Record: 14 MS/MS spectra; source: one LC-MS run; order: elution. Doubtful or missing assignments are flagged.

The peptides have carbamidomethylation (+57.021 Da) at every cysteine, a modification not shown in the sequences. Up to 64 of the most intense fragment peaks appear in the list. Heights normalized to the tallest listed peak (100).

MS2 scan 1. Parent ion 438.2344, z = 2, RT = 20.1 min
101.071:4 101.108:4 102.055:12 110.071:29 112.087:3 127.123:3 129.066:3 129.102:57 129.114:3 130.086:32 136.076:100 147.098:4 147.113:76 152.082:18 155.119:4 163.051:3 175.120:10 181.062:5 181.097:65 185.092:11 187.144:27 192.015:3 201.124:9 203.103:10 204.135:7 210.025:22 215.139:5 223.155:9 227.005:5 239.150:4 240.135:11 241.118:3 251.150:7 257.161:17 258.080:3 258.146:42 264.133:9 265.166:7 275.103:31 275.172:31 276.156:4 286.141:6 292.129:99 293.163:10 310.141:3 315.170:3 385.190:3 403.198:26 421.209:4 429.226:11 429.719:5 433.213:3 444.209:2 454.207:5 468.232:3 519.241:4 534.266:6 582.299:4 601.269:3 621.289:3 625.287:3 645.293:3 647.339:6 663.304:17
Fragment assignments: {"y1 +K": 147.113, "y2 +G": 204.135, "y4 +DN": 433.213, "b3 +KGE": 315.170, "y1-H2O": 129.102, "y1-NH3": 130.086, "a1": 101.108, "prec-H2O 2+": 429.226, "prec-NH3 2+": 429.719, "imm(E)": 102.055}
Best match: KGEKDNGK (0.25); alternatively INKENEK picked at isotope +1 (0.15)
Measured neutral mass: 874.454 Da

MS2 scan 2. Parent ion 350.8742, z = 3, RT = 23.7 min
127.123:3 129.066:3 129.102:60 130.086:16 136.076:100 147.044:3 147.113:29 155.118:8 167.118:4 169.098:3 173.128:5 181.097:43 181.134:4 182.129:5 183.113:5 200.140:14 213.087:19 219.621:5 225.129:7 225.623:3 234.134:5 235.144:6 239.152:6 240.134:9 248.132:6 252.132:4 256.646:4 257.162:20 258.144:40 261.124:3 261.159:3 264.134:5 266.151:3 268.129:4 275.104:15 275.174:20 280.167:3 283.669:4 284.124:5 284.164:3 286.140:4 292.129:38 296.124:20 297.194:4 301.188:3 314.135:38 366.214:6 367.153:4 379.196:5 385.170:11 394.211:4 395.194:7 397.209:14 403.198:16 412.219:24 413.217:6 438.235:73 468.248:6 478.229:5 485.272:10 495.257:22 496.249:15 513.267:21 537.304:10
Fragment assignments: -
Best match: none found
Measured neutral mass: 1049.601 Da
Seems to contain ions of: KAPDTVYQK/3 at m/z 350.53, with y1 147.113, b2 200.140, y2 275.174, b3 297.194, b4 412.219, y3 438.235, b5 513.267, y4 537.304

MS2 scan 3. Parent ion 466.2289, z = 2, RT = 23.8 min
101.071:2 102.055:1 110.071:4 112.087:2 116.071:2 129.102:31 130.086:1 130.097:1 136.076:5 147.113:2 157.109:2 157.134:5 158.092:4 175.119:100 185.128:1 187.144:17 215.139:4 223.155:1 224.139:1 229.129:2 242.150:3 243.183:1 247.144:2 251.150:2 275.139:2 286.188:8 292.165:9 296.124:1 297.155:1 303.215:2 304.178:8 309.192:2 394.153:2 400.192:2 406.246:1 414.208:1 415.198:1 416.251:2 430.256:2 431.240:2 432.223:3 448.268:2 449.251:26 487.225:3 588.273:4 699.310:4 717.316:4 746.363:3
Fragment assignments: -
Best match: no peptide assigned
Measured neutral mass: 930.443 Da

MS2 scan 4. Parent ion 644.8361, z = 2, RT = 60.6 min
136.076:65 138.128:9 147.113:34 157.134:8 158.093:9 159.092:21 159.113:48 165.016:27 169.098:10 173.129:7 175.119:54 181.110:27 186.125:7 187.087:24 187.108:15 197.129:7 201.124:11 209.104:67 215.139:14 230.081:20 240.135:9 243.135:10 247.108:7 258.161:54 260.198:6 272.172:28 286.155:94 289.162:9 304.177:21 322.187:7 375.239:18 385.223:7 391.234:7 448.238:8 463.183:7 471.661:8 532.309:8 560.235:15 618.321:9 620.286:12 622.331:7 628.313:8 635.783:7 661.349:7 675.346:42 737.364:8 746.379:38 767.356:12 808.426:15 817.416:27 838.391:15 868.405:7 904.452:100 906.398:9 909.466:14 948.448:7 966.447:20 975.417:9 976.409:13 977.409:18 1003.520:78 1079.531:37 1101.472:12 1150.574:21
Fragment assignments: {"y1 +R": 175.119, "y3 +TV": 375.239, "y6 +GAD": 618.321, "y7 +G": 675.346, "y8 +A": 746.379, "y9 +A": 817.416, "y10 +S": 904.452, "y11 +V": 1003.520, "b2 +VW": 286.155, "b3 +V": 385.223, "y1-NH3": 158.093, "a2": 258.161, "internal-VS-CO": 159.113, "internal-VS-H2O": 169.098, "internal-TV-CO": 173.129, "internal-VS": 187.108, "internal-TV": 201.124, "imm(W)": 159.092}
Best match: VWVSAAGGADTVR (0.99)
Modifications: none; Molecular formula: C56H89N17O18; Error: +0.4 ppm; Measured neutral mass: 1287.658 Da; Order taken from the database: V1-W2, G8-D10, T11-V12

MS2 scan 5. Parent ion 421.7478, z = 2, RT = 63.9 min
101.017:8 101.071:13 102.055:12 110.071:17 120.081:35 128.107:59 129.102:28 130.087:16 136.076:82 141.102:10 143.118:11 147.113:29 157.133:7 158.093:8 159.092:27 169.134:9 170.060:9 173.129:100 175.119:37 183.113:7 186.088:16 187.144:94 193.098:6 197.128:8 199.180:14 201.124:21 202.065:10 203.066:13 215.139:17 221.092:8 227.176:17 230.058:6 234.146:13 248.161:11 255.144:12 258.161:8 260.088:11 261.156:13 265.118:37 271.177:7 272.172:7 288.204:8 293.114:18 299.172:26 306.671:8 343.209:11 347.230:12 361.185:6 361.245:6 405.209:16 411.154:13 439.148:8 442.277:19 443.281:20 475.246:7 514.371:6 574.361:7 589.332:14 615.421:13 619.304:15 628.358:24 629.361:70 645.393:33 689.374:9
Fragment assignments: {"y1 +R": 175.119, "y2 +P": 272.172, "y3 +A": 343.209, "y4 +V": 442.277, "y5 +W": 628.358, "b2 +TI": 215.139, "y1-NH3": 158.093, "y2-NH3": 255.144, "b2-H2O": 197.128, "a2": 187.144, "imm(W)": 159.092}
Best match: TIWVAPR (0.85)
Modifications: none; Molecular formula: C40H63N11O9; Error: +0.0 ppm; Measured neutral mass: 841.481 Da; Order taken from the database: T1-I2

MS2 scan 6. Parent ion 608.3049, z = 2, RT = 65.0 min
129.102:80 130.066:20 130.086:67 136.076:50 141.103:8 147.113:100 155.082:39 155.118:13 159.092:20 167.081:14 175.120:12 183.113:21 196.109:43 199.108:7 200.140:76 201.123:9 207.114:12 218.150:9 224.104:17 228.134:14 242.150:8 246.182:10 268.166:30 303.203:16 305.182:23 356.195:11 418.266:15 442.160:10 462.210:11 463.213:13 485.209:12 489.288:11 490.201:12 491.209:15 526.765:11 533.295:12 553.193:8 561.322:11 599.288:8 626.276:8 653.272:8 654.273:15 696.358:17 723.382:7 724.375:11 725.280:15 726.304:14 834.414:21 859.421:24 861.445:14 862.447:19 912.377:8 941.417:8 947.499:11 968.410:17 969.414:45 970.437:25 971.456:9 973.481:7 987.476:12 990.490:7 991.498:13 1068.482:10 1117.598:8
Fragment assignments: -
Best match: unassigned
Measured neutral mass: 1214.595 Da

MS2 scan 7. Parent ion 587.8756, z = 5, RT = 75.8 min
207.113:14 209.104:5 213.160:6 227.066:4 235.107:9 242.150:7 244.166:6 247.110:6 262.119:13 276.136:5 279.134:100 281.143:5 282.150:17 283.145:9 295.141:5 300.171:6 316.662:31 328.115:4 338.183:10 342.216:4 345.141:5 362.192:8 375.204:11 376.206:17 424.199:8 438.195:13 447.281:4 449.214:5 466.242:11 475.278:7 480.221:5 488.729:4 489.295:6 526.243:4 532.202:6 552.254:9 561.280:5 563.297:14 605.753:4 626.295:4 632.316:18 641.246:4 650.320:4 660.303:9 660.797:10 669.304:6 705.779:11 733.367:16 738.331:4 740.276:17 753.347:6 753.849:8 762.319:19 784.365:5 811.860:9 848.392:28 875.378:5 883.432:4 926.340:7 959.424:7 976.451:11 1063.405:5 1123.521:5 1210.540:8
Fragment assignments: -
Best match: unassigned
Measured neutral mass: 2934.342 Da

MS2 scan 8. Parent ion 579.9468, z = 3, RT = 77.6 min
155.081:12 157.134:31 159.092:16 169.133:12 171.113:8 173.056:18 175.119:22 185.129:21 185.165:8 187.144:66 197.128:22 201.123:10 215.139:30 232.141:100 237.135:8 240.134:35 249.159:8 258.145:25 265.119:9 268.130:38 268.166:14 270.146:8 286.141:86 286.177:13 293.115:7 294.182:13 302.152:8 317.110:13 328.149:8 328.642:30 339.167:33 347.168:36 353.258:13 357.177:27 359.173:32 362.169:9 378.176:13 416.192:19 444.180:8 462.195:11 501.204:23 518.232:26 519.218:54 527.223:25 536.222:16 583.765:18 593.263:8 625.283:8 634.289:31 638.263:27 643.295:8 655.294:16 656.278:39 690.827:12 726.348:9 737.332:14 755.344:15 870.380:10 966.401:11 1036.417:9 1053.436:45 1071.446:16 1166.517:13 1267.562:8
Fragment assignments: -
Best match: unknown
Measured neutral mass: 1736.819 Da

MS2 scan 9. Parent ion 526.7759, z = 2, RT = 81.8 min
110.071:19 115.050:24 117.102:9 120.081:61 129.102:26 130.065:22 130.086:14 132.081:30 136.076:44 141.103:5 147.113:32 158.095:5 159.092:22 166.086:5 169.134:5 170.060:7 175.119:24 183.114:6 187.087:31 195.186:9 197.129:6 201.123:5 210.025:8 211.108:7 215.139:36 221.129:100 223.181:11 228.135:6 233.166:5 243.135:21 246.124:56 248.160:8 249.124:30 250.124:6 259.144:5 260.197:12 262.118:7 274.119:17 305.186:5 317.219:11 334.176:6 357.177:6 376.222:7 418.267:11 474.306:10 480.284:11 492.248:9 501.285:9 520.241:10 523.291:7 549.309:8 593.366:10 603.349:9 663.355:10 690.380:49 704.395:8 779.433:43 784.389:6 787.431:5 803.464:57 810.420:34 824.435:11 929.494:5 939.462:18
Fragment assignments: {"y1 +K": 147.113, "y2 +I": 260.197, "y3 +G": 317.219, "y4 +T": 418.267, "y5 +M": 549.309, "y6 +N": 663.355, "y7 +F": 810.420, "y8 +E": 939.462, "b2 +IE": 243.135, "y1-H2O": 129.102, "y1-NH3": 130.086, "y4-NH3 2+": 201.123, "a2": 215.139, "imm(F)": 120.081}
Best match: IEFNMTGIK (0.99)
Modifications: none; Molecular formula: C47H77N11O14S; Error: +0.0 ppm; Measured neutral mass: 1051.537 Da; Order taken from the database: none

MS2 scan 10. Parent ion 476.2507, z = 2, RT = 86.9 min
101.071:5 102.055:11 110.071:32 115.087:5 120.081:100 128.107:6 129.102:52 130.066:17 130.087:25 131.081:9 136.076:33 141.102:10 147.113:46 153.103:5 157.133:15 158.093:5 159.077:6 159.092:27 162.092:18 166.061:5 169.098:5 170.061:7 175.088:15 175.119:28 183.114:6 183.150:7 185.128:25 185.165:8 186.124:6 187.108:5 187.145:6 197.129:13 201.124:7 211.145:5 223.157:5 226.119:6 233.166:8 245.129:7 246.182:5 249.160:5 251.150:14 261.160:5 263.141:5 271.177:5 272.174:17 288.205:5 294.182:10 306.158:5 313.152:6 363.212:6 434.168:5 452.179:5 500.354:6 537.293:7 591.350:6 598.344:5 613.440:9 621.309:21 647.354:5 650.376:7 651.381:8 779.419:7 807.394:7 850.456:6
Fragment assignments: -
Best match: unknown
Measured neutral mass: 950.487 Da

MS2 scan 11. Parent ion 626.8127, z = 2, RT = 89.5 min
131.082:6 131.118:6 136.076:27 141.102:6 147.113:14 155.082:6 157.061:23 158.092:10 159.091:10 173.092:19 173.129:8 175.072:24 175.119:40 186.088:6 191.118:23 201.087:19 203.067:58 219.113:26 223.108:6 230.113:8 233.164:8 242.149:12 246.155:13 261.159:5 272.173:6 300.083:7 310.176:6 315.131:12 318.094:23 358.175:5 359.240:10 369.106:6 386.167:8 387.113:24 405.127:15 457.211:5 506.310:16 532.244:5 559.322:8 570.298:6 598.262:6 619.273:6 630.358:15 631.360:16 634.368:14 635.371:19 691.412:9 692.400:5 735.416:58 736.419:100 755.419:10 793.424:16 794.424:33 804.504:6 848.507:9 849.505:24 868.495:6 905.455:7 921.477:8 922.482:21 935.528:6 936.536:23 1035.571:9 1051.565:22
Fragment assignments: {"y1 +K": 147.113, "y7": 848.507, "y8 +S": 935.528, "b2 +DS": 203.067, "b3 +D": 318.094, "b4 +S": 405.127, "b3-H2O": 300.083, "b4-H2O": 387.113, "a2": 175.072}
Best match: DSDSFLDRGLK (0.40)
Measured neutral mass: 1251.611 Da
Probable co-eluting peptide: AFLQYAALAER/2 at m/z 626.84, with y1 175.119, b2 219.113, y5 559.322, y6 630.358, y7 793.424, y8 921.477

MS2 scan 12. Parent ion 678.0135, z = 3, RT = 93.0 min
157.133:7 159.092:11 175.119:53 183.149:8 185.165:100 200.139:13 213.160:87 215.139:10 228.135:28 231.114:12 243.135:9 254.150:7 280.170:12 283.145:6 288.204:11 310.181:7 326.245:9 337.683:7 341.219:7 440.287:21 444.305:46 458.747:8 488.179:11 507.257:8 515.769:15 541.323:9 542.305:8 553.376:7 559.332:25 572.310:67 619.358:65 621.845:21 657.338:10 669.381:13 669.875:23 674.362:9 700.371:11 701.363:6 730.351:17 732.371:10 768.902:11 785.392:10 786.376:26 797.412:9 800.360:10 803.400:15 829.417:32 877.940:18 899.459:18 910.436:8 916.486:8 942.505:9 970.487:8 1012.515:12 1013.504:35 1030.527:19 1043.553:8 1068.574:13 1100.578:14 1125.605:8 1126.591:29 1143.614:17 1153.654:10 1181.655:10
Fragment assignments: -
Best match: unknown
Measured neutral mass: 2031.019 Da

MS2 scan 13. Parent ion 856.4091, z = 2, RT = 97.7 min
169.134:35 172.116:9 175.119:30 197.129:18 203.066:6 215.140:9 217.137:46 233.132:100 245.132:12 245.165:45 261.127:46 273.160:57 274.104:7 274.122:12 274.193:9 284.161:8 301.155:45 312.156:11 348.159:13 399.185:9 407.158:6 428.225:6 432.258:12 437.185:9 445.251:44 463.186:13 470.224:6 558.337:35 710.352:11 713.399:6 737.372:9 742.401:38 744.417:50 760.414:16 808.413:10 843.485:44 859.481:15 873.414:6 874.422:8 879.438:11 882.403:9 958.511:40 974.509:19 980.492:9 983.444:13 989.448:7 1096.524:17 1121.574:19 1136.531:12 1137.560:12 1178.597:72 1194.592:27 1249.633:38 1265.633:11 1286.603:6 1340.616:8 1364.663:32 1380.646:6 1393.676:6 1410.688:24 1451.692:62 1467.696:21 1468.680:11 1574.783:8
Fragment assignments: -
Best match: no confident match
Measured neutral mass: 1710.804 Da

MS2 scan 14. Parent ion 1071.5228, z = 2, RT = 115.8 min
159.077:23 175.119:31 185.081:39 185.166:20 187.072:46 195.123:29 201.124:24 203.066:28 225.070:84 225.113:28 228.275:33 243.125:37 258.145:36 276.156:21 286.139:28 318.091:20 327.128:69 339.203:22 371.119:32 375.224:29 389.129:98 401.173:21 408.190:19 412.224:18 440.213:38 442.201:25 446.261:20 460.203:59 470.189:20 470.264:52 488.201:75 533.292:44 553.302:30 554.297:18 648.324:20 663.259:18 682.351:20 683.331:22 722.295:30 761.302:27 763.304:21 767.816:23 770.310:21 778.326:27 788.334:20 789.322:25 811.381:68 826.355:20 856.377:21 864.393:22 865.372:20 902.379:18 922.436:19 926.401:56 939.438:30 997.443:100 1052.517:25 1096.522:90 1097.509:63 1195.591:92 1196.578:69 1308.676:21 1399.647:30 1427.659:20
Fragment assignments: -
Best match: unidentified
Measured neutral mass: 2141.031 Da

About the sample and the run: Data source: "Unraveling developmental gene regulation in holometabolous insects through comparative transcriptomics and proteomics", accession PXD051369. The sample material stems from Bombyx mori. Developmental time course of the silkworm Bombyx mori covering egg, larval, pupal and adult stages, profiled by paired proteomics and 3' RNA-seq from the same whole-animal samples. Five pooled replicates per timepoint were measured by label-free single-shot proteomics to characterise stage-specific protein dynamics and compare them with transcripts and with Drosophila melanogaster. Protein digestion was performed with trypsin. The fragmentation method was HCD, and the measurements were made on Orbitrap Exploris 480.